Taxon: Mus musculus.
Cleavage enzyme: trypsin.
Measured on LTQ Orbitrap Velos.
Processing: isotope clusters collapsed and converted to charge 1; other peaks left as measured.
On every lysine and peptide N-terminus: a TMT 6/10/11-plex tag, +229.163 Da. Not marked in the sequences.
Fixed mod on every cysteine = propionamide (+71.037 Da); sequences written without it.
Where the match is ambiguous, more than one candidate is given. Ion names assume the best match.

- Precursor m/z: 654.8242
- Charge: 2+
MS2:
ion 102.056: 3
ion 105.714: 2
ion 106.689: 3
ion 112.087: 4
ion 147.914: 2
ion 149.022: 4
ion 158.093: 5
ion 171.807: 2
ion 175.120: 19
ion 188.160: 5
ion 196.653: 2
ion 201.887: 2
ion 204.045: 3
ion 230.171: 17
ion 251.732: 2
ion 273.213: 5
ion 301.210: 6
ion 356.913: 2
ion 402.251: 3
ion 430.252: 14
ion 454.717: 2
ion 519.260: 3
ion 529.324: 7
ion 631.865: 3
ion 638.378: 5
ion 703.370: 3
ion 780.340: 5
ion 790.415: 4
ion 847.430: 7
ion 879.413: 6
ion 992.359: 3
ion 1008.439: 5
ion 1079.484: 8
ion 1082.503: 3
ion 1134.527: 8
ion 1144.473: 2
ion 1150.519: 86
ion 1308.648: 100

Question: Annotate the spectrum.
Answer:
y1 175.120
y5 519.260
y7 780.340
y8 879.413
y9 1008.439
b1 301.210
b2 430.252
b3 529.324
b4 703.370
b5 790.415
b6 847.430
b9 1134.527
y1-NH3 158.093
a1 273.213
a2 402.251
precursor 1308.648
imm E 102.056
imm R-NH3 112.087
cleaved tag 230.171

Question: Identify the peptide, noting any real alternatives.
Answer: AEVCSGTGER, probability 99%